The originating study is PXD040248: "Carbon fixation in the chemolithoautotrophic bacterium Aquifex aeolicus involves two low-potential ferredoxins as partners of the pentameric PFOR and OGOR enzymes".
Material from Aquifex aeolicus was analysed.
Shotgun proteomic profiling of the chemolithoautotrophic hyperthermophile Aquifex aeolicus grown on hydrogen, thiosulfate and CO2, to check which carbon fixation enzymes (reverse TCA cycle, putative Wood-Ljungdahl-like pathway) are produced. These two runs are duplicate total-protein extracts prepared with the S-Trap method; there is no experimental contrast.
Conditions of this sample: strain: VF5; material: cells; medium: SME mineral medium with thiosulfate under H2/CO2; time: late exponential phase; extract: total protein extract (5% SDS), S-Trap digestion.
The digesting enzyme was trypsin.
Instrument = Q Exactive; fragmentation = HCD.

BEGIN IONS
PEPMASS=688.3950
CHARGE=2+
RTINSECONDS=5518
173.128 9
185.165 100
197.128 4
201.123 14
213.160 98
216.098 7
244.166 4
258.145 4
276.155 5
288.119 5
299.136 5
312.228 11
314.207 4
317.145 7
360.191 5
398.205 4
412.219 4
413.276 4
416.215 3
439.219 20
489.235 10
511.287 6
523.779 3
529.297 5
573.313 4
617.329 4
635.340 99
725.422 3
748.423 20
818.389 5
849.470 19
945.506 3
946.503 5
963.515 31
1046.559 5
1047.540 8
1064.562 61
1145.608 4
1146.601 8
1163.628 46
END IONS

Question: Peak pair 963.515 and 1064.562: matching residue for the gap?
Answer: The difference is 101.047, which corresponds to threonine (T), residue mass 101.048.

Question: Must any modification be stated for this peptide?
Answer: None.

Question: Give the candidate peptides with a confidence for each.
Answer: VIVTNTLPVYEK, 99%

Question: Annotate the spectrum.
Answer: 185.165 = a2 | 635.340 = y5 | 213.160 = b2 | 1064.562 = y9 | 1163.628 = y10 | 963.515 = y8 | 439.219 = y3 | 748.423 = y6 | 849.470 = y7 | 201.123 = internal VT | 312.228 = b3 | 489.235 = internal PVYE | 173.128 = internal VT-CO | 1047.540 = y9-NH3 | 1146.601 = y10-NH3 | 216.098 = internal TN | 317.145 = internal TNT | 299.136 = internal TNT-H2O | 276.155 = y2 | 360.191 = internal PVY | 1046.559 = y9-H2O | 413.276 = b4 | 197.128 = internal PV | 617.329 = y5-H2O | 258.145 = y2-H2O | 573.313 = y10-H2O++ | 314.207 = internal IVT | 523.779 = y9-H2O++ | 945.506 = y8-H2O | 416.215 = internal VTNT

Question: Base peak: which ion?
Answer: Ion: a2. m/z: 185.165. Corresponds to the first 2 residues (VI), charge 1+, minus CO.